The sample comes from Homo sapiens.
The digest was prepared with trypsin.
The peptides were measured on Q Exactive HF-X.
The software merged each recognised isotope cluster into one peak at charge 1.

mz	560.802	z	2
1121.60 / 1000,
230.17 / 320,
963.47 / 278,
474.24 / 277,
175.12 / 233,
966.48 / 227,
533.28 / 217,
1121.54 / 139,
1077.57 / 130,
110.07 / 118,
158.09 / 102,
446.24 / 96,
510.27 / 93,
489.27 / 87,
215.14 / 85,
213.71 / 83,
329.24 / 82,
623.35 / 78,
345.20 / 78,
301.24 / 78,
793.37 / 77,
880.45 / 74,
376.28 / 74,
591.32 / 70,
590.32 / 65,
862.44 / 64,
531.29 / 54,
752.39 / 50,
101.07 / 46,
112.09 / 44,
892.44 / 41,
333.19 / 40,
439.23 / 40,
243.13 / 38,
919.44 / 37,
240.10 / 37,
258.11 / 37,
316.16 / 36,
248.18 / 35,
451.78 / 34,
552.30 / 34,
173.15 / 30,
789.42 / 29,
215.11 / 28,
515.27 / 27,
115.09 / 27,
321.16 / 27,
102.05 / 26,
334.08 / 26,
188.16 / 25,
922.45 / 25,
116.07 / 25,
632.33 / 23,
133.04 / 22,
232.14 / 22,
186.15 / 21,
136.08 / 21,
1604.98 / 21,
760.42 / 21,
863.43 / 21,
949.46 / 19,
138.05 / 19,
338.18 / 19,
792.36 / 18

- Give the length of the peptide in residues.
  The peptide has 8 residues.

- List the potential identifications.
  (tmt)-VC(cam)TPTTGR (firm, 98%)

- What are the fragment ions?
  y1+ +R (175.12), y2+ +G (232.14), y3+ +T (333.19), y5+ +PT (531.29), y6+ +T (632.33), y7+ +C(cam) (792.36), b1+ +(tmt)-V (329.24), b2+ +C(cam) (489.27), b3+ +T (590.32), y1-NH3+ (158.09), y2-NH3+ (215.11), y3-NH3+ (316.16), a1+ (301.24), imm(R-NH3) (112.09), imm(C(cam)) (133.04), intact tag (230.17)

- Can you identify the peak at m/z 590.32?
  m/z: 590.32 | Ion: b3+ | Description: the first 3 residues (VCT), charge 1+

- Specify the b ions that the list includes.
  b1, b2 and b3.